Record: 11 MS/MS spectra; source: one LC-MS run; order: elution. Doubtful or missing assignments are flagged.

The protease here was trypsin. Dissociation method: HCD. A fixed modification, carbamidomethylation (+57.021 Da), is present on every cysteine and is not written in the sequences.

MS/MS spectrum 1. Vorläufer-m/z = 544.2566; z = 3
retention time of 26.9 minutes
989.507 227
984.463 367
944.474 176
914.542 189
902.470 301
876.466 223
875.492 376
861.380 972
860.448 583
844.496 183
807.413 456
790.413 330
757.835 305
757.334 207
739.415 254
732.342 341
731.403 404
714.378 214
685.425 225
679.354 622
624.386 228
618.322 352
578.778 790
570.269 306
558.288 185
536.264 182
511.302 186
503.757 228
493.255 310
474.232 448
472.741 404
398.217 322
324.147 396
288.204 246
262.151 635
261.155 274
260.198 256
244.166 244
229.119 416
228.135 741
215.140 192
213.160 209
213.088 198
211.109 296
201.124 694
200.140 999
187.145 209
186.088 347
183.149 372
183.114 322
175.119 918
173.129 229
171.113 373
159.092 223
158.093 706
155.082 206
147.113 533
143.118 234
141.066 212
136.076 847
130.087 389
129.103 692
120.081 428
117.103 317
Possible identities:
#1 VQMDPDHQSVNGFR selected as M+1 - very high, 99%
Identified fragments: 200.140: a2, 175.119: y1, 578.778: y10^2, 228.135: b2, 158.093: y1-17, 679.354: y6, 807.413: y7, 120.081: imm(F), 472.741: y8^2, 493.255: y4, 570.269: y10-17^2, 757.835: y13-17^2 isotope, 211.109: b2-17, 757.334: y13-17^2, 944.474: y8

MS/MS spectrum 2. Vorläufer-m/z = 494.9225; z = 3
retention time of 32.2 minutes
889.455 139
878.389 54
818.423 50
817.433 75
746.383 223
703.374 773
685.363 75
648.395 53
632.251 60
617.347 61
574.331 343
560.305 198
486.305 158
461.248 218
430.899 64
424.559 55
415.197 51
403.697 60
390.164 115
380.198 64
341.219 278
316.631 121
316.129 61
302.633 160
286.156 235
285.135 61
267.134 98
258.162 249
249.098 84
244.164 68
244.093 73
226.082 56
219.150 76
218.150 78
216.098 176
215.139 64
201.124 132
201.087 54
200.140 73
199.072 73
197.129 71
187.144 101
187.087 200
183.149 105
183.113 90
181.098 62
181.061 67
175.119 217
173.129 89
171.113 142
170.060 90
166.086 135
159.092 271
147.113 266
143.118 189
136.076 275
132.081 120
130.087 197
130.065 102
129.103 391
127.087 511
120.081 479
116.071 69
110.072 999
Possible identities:
#1 HGDQGHFVKPTIF - low, 50%
#2 WGKHRDAEASTPK - very low, 20%
Another sequence also explains some of the peaks.
Identified fragments (top candidate): 110.072: imm(H), 120.081: imm(F), 166.086: y1, 316.631: b6^2, 390.164: b7^2, 632.251: b6, 878.389: b8

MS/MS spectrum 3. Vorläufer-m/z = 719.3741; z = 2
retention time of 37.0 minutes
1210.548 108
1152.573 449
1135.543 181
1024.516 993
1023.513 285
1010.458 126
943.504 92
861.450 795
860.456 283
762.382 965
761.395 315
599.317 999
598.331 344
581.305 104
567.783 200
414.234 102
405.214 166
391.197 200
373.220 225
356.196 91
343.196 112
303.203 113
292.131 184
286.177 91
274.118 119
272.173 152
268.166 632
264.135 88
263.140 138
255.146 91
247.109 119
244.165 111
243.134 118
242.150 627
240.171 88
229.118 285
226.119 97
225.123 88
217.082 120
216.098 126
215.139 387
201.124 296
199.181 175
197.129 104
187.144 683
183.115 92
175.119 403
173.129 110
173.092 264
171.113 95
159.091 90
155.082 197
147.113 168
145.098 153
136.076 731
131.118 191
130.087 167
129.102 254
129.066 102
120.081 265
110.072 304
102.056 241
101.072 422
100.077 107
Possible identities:
#1 ATIQYVYPQ(+0.98)TPR - very high, 98%
Identified fragments: 599.317: y5, 1024.516: y8, 762.382: y6, 861.450: y7, 136.076: imm(Y), 187.144: internal-TI-28, 268.166: b3-18, 242.150: internal-IQ, 1152.573: y9, 101.072: imm(Q), 175.119: y1, 215.139: internal-TI, 173.092: b2, 373.220: y3, 391.197: internal-QYV, 567.783: y9-18^2, 155.082: b2-18, 292.131: internal-QY, 1135.543: y9-17, 405.214: internal-IQY, 145.098: a2, 272.173: y2, 263.140: internal-YV, 343.196: internal-TIQ, 581.305: y5-18, 197.129: internal-TI-18, 414.234: b4, 286.177: b3, 356.196: y3-17, 255.146: y2-17, 264.135: internal-QY-28

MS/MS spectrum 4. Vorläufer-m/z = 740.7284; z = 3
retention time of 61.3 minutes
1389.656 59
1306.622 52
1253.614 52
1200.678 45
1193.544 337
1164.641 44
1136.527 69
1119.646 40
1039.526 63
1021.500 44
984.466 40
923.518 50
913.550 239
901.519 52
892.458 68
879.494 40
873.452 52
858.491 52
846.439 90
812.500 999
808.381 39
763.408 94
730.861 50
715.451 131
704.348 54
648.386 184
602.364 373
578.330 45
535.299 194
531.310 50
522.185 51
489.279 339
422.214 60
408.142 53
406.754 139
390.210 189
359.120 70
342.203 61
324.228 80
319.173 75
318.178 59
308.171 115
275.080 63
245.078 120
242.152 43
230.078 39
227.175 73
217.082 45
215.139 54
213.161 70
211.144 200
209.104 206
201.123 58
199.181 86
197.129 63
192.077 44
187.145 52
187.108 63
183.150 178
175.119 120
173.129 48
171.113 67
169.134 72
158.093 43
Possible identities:
#1 AHVNLIDEEDGLTPLIVASGR selected as M+1 - very high, 99%
Identified fragments: 812.500: y8, 602.364: y6, 489.279: y5, 1193.544: b11, 913.550: y9, 209.104: b2, 211.144: internal-PL, 535.299: b5, 390.210: y4, 648.386: b6, 183.150: internal-PL-28, 406.754: y8^2, 715.451: y7, 175.119: y1, 245.078: internal-DE, 308.171: b3, 763.408: b7, 199.181: internal-LI-28, 324.228: internal-PLI, 319.173: y3, 227.175: internal-LI, 213.161: internal-IV, 1136.527: b10, 892.458: b8, 171.113: internal-GL, 197.129: internal-LT-18, 342.203: internal-LID, 422.214: b4, 1389.656: b13-18, 215.139: internal-LT, 704.348: b13^2, 187.145: internal-LT-28, 1306.622: b12, 217.082: internal-DE-28, 1021.500: b9, 158.093: y1-17

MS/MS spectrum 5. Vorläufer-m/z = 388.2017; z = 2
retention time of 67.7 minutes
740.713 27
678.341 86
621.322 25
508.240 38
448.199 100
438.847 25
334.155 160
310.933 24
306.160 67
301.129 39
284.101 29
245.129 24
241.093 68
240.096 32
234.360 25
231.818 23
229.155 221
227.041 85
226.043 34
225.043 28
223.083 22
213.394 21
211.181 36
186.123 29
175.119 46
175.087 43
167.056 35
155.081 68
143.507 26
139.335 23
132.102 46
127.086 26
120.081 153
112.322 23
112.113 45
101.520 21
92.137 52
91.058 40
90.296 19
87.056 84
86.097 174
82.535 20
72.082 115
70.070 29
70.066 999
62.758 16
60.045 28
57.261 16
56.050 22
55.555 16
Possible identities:
#1 PGLMAMR - moderate, 75%
Identified fragments: 70.066: imm(P), 86.097: imm(L/I), 678.341: y6, 155.081: b2, 306.160: y2, 175.119: y1, 508.240: y4, 127.086: a2, 621.322: y5

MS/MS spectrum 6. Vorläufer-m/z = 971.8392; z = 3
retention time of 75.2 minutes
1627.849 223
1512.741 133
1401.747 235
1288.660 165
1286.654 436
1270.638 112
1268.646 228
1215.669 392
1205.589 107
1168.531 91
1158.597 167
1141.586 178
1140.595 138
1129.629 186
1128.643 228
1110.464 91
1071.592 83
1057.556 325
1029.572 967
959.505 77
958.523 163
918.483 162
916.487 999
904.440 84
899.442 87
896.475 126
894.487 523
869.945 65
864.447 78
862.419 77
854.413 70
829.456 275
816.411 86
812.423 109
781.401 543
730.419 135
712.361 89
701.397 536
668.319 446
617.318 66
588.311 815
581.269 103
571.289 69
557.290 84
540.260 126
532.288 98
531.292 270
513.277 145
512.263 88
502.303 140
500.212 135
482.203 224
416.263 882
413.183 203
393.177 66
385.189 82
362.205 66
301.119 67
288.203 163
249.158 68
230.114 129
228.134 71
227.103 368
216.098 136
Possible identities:
#1 MSALHQIIYTQPEWSVLSQIGN(+0.98)QLR - high, 95%
#2 MSALHQIIYTQPEWSVLSQIGNQ(+0.98)LR - very low, 5%
Same sequence; the site is what is uncertain.
Identified fragments (top candidate): 916.487: y8, 1029.572: y9, 416.263: y3, 588.311: y5, 781.401: b7, 701.397: y6, 894.487: b8, 668.319: b6, 1286.654: b11, 1215.669: y11, 227.103: internal-PE, 1057.556: b9, 829.456: y7, 531.292: y4, 1401.747: y12, 1128.643: y10, 1268.646: b11-18, 1627.849: y14, 413.183: internal-PEW, 1141.586: b10-17, 1158.597: b10, 288.203: y2, 513.277: y4-18, 1140.595: b10-18, 216.098: internal-SQ, 500.212: internal-PEWS, 1512.741: b13, 230.114: internal-TQ, 540.260: b5, 812.423: y7-17, 512.263: a5, 385.189: b4-18, 571.289: y5-17, 393.177: internal-YTQ, 869.945: y15-17^2

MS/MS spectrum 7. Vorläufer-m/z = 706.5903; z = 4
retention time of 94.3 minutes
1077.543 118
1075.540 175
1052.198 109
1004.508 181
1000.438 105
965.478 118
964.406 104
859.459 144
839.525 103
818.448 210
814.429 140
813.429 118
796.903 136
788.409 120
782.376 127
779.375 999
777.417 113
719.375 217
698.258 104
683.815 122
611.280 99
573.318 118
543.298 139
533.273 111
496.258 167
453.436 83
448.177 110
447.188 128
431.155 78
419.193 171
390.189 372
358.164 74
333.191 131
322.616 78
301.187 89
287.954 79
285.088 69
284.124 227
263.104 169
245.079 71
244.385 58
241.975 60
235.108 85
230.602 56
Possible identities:
#1 GSINLEGLGEVNWDELMSVPADYWK selected as M+1 - low, 45%
#2 GSIN(+0.98)LEGLGEVNWDELMSVPADYWK - very low, 5%
#3 GSINLEGLGEVN(+0.98)WDELMSVPADYWK - very low, 5%
The extra dalton could be deamidation or an isotope peak.
Identified fragments (top candidate): 779.375: y6, 390.189: y6^2, 284.124: internal-PAD, 496.258: y3, 333.191: y2, 447.188: internal-PADY, 965.478: y8, 611.280: y4, 431.155: internal-WDE, 358.164: internal-DEL

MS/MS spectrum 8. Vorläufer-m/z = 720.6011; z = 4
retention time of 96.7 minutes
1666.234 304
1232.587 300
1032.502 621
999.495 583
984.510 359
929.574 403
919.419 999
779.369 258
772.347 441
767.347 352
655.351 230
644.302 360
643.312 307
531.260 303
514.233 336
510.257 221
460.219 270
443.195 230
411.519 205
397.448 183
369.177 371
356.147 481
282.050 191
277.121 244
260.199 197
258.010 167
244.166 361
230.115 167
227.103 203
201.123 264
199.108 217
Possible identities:
#1 QTMVAMSQTPEESLLAQLFEYGFEK selected as M+2 - high, 85%
Identified fragments: 919.419: y7, 1032.502: y8, 356.147: internal-PEE, 772.347: y6, 644.302: b6-18, 514.233: b5-17, 643.312: y5, 531.260: b5, 460.219: b4, 443.195: b4-17, 230.115: b2

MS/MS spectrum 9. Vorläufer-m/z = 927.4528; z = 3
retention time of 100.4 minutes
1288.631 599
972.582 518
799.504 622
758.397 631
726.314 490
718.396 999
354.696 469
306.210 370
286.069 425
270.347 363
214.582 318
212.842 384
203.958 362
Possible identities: unidentified

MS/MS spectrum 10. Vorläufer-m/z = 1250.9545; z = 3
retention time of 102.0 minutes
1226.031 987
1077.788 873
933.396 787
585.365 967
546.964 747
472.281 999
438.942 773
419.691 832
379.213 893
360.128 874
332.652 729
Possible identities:
#1 YSLSGESGTVSLGTVSDNASTKAM(+15.99)AGSILNSYIPLDK selected as M+1 - low, 55%
Identified fragments: 472.281: y4, 585.365: y5

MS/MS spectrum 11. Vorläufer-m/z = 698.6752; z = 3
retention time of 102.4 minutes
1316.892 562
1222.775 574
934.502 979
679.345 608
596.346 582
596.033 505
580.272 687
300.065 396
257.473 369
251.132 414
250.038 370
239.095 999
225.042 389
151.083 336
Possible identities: unassigned